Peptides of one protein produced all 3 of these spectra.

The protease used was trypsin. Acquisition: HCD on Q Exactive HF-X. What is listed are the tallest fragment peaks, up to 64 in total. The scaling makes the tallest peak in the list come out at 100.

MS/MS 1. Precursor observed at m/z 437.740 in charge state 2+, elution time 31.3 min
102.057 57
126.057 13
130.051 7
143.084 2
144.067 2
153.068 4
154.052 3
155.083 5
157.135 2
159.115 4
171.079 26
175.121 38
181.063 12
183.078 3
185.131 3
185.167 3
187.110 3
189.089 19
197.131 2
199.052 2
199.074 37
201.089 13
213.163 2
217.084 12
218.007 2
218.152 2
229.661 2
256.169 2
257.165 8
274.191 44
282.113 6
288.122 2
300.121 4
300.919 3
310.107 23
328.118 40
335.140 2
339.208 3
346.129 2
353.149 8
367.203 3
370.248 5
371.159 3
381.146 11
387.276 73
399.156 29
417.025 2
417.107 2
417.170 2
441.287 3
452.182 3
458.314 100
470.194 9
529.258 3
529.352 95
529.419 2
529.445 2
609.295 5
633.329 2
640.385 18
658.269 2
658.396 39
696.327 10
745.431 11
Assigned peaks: 102.057 a1 | 143.084 int. AA | 157.135 int. AL-CO | 175.121 y1 | 183.078 int. EA-H2O | 185.131 int. AL | 185.167 int. LV-CO | 189.089 a2 | 199.074 b2-H2O | 201.089 int. EA | 213.163 int. LV | 217.084 b2 | 229.661 y4 2+ | 256.169 int. AAL | 257.165 y2-NH3 | 274.191 y2 | 288.122 int. SEA | 328.118 b3-H2O | 346.129 b3 | 370.248 y3-NH3 | 387.276 y3 | 399.156 b4-H2O | 417.170 b4 | 441.287 y4-NH3 | 458.314 y4 | 470.194 b5-H2O | 529.352 y5 | 640.385 y6-H2O | 658.396 y6 | 745.431 y7
Possible peptides:
- ESEAALVR, 0.99

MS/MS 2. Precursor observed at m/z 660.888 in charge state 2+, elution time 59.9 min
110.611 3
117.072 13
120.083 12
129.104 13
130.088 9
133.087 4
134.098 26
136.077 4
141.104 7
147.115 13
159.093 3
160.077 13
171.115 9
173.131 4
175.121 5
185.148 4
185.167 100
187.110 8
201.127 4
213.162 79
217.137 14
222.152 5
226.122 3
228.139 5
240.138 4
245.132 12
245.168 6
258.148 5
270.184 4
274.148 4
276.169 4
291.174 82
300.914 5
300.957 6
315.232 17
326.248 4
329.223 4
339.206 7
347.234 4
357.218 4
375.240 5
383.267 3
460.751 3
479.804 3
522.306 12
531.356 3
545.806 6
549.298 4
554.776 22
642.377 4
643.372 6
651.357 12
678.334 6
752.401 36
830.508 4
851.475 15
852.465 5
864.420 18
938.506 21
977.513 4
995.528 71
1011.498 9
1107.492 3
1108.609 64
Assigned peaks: 120.083 imm. F | 171.115 int. IG | 173.131 int. VT-CO | 175.121 y1 | 185.167 a2 | 187.110 int. SV | 201.127 int. VT | 213.162 b2 | 240.138 int. IGS-H2O | 258.148 int. IGS | 270.184 int. VIG | 276.169 y2 | 326.248 b3 | 357.218 int. VIGS | 375.240 y3 | 383.267 b4 | 460.751 y8-H2O 2+ | 522.306 y4 | 545.806 y10-H2O 2+ | 651.357 y5 | 752.401 y6 | 851.475 y7 | 938.506 y8 | 977.513 y9-H2O | 995.528 y9 | 1108.609 y10
Possible peptides:
- LVIGSVTEFVTR, 0.99

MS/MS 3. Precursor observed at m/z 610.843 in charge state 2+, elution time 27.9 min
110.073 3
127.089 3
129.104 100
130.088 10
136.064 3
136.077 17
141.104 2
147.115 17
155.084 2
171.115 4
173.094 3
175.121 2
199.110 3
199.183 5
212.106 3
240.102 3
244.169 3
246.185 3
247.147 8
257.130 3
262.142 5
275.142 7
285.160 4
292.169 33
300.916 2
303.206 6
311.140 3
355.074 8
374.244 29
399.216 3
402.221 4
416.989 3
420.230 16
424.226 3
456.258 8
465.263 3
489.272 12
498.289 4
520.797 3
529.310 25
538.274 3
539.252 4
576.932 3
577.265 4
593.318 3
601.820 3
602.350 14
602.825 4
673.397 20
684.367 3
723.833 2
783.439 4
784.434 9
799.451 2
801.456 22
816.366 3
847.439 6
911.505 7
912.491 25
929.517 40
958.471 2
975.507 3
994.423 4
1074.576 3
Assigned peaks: 129.104 y1-H2O | 130.088 y1-NH3 | 136.077 imm. Y | 147.115 y1 | 246.185 y2 | 257.130 int. QQ | 275.142 b2-NH3 | 292.169 b2 | 303.206 y3 | 374.244 y4 | 402.221 b3-H2O | 420.230 b3 | 424.226 b7 2+ | 456.258 y9-H2O 2+ | 465.263 y9 2+ | 489.272 y5 | 520.797 y10-NH3 2+ | 529.310 y10 2+ | 673.397 y7 | 783.439 y8-H2O | 784.434 y8-NH3 | 801.456 y8 | 847.439 b7 | 911.505 y9-H2O | 912.491 y9-NH3 | 929.517 y9 | 958.471 b9-NH3 | 975.507 b9 | 1074.576 b10
Possible peptides:
- YKQQAIDAGVK, 0.99

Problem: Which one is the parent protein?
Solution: Universal stress protein (KII88_08655, A0AB35G1F1, Leuconostoc gelidum).

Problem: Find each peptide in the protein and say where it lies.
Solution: ESEAALVR (17-24), YKQQAIDAGVK (74-84), LVIGSVTEFVTR (125-136).

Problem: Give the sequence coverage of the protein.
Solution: 21% (31 of 147 residues).